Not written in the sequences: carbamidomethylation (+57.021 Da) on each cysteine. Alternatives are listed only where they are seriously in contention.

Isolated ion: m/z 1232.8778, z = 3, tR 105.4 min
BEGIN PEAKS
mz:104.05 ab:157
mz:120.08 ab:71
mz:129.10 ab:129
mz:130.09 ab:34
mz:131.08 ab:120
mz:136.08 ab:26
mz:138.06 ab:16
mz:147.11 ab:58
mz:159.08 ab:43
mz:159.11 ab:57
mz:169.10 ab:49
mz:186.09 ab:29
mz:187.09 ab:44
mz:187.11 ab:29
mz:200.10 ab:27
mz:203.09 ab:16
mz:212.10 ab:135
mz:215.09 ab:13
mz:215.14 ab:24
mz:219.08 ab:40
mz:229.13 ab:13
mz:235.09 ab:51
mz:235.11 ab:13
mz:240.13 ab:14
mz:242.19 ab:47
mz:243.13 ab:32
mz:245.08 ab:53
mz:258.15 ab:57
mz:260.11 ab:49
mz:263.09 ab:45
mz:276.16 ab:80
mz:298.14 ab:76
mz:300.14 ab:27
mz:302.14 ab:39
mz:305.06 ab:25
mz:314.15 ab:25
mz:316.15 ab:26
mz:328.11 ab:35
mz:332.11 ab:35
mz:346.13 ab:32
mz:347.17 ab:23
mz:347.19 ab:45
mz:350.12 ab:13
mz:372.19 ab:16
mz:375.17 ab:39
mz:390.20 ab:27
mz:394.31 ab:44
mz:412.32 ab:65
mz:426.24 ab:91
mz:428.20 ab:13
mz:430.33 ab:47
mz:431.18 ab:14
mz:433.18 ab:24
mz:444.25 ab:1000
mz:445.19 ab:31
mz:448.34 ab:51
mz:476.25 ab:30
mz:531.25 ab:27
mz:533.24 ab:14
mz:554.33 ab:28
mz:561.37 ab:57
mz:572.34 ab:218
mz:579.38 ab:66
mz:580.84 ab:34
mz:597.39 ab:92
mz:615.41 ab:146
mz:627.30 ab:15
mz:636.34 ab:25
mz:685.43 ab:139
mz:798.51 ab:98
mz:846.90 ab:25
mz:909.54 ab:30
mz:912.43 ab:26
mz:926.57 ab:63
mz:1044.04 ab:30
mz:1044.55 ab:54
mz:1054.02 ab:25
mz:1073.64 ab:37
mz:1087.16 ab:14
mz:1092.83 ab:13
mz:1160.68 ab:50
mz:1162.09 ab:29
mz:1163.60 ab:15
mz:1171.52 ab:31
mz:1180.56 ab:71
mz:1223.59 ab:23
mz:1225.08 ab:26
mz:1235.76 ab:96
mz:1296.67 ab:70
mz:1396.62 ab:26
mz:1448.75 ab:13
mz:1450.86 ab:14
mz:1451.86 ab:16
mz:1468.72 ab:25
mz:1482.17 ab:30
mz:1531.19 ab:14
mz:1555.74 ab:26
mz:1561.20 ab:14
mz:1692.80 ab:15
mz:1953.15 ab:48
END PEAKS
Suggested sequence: (carb)-PNYCGEFDNAGAMMSVDETLMCSFQILKPAEK
P(correct): 90%
Calculated monoisotopic mass: 3695.6074 Da; Protein: Serine/threonine-protein phosphatase PP1-gamma catalytic subunit (PPP1CC, P36873); Residues: 270-301; Precursor neutral mass: 3695.612 Da
Marked peaks: 147.11 [y1], 276.16 [y2], 347.19 [y3], 444.25 [y4], 572.34 [y5], 685.43 [y6], 798.51 [y7], 926.57 [y8], 1073.64 [y9], 1160.68 [y10], 580.84 [y10++], 129.10 [y1-H2O], 130.09 [y1-NH3], 258.15 [y2-H2O], 426.24 [y4-H2O], 554.33 [y5-H2O], 909.54 [y8-NH3], 159.11 [int. SV-CO], 169.10 [int. PA], 186.09 [int. NA], 187.11 [int. SV], 200.10 [int. AGA], 203.09 [int. AM], 215.14 [int. TL], 219.08 [int. MS], 235.09 [int. MM-CO], 235.11 [int. SF], 242.19 [int. LK], 245.08 [int. DE], 260.11 [int. GAM], 263.09 [int. MM], 298.14 [int. PAE], 302.14 [int. SVD], 314.15 [int. NAGA], 328.11 [int. DET-H2O], 332.11 [int. MMS-H2O], 346.13 [int. DET], 350.12 [int. MMS], 431.18 [int. SVDE], 433.18 [int. MSVD], 445.19 [int. VDET], 476.25 [int. SFQI], 104.05 [Imm-M], 120.08 [Imm-F], 136.08 [Imm-Y]

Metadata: Sample origin: Homo sapiens. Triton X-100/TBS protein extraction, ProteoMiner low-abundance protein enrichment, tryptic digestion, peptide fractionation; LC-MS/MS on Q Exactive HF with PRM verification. The sample: material: bladder tissue; method: LC-MS/MS, Q Exactive HF. Fragmentation was carried out by HCD.